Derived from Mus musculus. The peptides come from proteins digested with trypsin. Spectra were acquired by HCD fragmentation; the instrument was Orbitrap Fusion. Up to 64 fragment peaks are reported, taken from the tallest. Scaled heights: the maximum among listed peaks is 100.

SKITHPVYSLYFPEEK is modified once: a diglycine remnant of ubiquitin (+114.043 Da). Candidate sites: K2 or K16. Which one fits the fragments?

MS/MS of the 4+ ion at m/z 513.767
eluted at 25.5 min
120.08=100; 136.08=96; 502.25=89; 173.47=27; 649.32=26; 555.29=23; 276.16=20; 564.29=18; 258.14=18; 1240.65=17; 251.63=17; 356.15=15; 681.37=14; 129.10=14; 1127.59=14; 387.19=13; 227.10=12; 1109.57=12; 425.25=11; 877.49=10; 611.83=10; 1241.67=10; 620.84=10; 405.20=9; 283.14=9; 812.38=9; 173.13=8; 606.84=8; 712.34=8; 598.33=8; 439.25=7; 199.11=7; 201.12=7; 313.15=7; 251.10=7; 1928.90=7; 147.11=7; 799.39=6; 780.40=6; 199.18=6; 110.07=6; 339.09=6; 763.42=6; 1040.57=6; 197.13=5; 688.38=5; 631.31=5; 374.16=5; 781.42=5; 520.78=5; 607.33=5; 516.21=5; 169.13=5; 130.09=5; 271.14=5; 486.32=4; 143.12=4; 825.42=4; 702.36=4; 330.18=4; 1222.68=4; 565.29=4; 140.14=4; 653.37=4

The modification is assigned to K2: SK[+114.0429]ITHPVYSLYFPEEK. Ion evidence (y2 at 276.16, y4 at 502.25 and y5 at 649.32) fits K2, not K16.

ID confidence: near certain, 99%
Fragment matches:
ion	m/z
imm(F)	120.08
imm(Y)	136.08
y4	502.25
y5	649.32
b9-H2O++	555.29
y2	276.16
b9++	564.29
y2-H2O	258.14
y4++	251.63
internal PEE	356.15
b5	681.37
y1-H2O	129.10
b9	1127.59
y3-H2O	387.19
internal PE	227.10
b9-H2O	1109.57
b3-H2O	425.25
b7	877.49
b10-H2O++	611.83
b10++	620.84
y3	405.20
y6	812.38
internal SL-CO	173.13
b7++	439.25
internal PE-CO	199.11
internal SL	201.12
b2-NH3	313.15
internal YS	251.10
y1	147.11
imm(H)	110.07
internal PV	197.13
y5-H2O	631.31
b8++	520.78
internal PV-CO	169.13
y1-NH3	130.09
b11++	702.36
b2	330.18
a5	653.37